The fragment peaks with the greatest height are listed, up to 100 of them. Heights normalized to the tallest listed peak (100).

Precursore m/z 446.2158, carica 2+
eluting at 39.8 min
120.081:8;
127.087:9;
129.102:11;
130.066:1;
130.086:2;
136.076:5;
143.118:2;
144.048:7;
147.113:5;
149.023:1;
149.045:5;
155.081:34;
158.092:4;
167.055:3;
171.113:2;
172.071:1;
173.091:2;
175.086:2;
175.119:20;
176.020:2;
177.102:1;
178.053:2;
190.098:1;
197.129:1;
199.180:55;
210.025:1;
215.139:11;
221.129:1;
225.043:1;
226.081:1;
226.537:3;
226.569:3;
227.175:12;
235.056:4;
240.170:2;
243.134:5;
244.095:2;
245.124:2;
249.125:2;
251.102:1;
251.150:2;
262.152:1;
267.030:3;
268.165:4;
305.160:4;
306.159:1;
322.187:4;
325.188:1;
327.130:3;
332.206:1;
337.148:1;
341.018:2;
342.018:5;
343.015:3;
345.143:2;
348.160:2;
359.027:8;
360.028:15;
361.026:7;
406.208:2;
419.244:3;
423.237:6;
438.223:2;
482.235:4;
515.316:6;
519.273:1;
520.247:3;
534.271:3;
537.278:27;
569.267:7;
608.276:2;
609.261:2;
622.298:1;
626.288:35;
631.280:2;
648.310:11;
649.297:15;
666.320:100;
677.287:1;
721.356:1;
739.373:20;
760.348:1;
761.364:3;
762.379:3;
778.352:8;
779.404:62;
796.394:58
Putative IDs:
  LEDDLMR - 90%
Mods: none
Elemental formula: C36H62N10O14S
Calculated mass: 890.4168 Da
Explained intensity: 9%
Protein: Protein translocase subunit SecA (secA, H9UDU6)
Residues: 591-597
Taxon: Fervidobacterium pennivorans
Observed mass: 890.417 Da
Peptide ends: one end was not made by the enzyme
What each peak is: y1-NH3 158.092, y1 175.119, a2 215.139, b2 243.134, y2 306.159, y3 419.244, y4 534.271, y5-H2O 631.280, y5 649.297

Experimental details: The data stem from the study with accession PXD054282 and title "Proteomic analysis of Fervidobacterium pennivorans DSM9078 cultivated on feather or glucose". organism=Fervidobacterium pennivorans DSM 9078. Sample details: strain: DSM 9078; genome: CP003260. The proteins were cleaved with trypsin. These spectra were measured on Orbitrap Exploris 480.